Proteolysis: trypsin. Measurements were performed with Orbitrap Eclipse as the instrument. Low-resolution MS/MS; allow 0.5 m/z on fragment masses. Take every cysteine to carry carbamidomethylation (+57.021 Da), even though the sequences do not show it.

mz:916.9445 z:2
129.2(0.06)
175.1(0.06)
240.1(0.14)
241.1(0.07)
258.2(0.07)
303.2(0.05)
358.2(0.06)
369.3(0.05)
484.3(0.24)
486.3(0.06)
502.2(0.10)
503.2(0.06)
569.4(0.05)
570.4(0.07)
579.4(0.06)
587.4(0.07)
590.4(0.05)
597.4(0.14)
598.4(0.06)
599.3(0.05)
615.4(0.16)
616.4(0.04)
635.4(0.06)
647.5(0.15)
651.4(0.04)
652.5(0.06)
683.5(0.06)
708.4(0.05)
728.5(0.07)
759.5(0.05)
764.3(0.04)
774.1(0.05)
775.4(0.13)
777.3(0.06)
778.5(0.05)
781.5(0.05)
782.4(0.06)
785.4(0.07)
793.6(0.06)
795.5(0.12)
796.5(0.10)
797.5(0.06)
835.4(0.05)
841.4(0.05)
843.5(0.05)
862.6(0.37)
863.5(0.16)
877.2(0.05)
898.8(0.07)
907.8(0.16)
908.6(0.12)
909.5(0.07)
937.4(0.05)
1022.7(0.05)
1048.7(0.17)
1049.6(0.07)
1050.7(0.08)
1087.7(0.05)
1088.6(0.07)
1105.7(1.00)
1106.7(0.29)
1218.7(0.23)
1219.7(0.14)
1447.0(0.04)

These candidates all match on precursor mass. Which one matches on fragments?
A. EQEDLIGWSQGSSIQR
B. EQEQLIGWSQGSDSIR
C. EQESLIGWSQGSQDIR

The answer is A, EQEDLIGWSQGSSIQR.

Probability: 0.99
Peak labels: 175.1 = y1, 240.1 = b2-H2O, 258.2 = b2, 303.2 = y2, 369.3 = b3-H2O, 484.3 = b4-H2O, 486.3 = y4-NH3, 502.2 = b4, 587.4 = a5, 590.4 = y5, 597.4 = b5-H2O, 615.4 = b5, 616.4 = b5 M+1, 647.5 = y6, 728.5 = b6, 775.4 = y7, 785.4 = b7, 862.6 = y8, 863.5 = y8 M+1, 907.8 = precursor-H2O 2+, 1048.7 = y9, 1049.6 = y9 M+1, 1087.7 = y10-H2O, 1088.6 = y10-NH3, 1105.7 = y10, 1106.7 = y10 M+1, 1218.7 = y11, 1219.7 = y11 M+1, 1447.0 = y13